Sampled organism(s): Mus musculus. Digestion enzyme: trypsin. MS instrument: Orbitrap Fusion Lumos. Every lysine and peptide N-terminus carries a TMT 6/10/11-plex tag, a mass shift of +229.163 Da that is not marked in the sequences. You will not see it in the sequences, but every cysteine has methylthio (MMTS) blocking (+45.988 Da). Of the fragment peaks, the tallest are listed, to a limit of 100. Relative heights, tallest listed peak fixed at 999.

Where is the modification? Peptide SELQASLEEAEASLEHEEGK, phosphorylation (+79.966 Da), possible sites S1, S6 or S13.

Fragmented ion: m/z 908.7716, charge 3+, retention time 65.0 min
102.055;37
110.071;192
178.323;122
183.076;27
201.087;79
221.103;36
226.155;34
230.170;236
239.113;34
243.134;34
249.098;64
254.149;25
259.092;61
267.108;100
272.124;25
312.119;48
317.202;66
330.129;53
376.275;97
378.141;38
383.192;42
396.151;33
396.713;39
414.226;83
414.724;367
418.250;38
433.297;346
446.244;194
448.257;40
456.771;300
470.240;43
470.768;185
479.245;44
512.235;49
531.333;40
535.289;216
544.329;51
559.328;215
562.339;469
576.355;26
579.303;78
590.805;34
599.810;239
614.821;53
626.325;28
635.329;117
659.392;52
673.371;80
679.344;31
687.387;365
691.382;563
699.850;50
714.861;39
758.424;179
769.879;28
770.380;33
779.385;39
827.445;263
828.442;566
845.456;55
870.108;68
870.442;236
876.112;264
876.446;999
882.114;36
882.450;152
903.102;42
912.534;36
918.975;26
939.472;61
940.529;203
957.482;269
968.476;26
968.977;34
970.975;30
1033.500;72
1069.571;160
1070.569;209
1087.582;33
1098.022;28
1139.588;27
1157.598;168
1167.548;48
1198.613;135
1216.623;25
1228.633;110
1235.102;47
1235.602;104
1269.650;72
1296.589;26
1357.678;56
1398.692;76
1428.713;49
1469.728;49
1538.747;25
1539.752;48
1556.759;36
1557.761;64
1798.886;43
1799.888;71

SELQAS(ph)LEEAEASLEHEEGK, with S6 as the site. Looking at b2 at 446.244, b3 at 559.328 and b4 at 687.387, the match is with S6, not with S1. Ion evidence (y8^2 at 579.303, y8 at 1157.598 and y9 at 1228.633) fits S6, not S13.

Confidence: 99%
Assigned peaks: 102.06 -> immonium E; 110.07 -> immonium H; 183.08 -> int. EA-18; 201.09 -> int. EA; 230.17 -> tag ion; 239.11 -> int. EH-28; 243.13 -> int. EL; 249.10 -> int. EH-18; 259.09 -> int. EE; 267.11 -> int. EH; 272.12 -> int. AEA; 312.12 -> int. EEA-18; 317.20 -> b1; 330.13 -> int. EEA; 376.28 -> y1; 378.14 -> int. EHE-18; 396.15 -> int. EHE; 414.72 -> y5^2; 418.25 -> a2; 433.30 -> y2; 446.24 -> b2; 470.24 -> y6-18^2; 479.25 -> y6^2; 531.33 -> a3; 544.33 -> y3-18; 559.33 -> b3; 562.34 -> y3; 579.30 -> y8^2; 614.82 -> y9^2; 659.39 -> a4; 673.37 -> y4-18; 679.34 -> y10^2; 687.39 -> b4; 691.38 -> y4; 714.86 -> y11^2; 758.42 -> b5; 770.38 -> y12-18^2; 779.39 -> y12^2; 827.45 -> b6-98; 828.44 -> y5; 876.11 -> prec-98^3; 903.10 -> prec-17^3; 939.47 -> y6-18; 940.53 -> b7-98; 957.48 -> y6; 968.48 -> b16-98^2; 968.98 -> b16-98^2 13C; 1069.57 -> b8-98; 1070.57 -> y7; 1139.59 -> y8-18; 1157.60 -> y8; 1167.55 -> b8; 1198.61 -> b9-98; 1228.63 -> y9; 1269.65 -> b10-98; 1296.59 -> b9; 1357.68 -> y10; 1398.69 -> b11-98; 1428.71 -> y11; 1469.73 -> b12-98; 1539.75 -> y12-18; 1556.76 -> b13-98; 1557.76 -> y12; 1798.89 -> b15-98; 1799.89 -> y14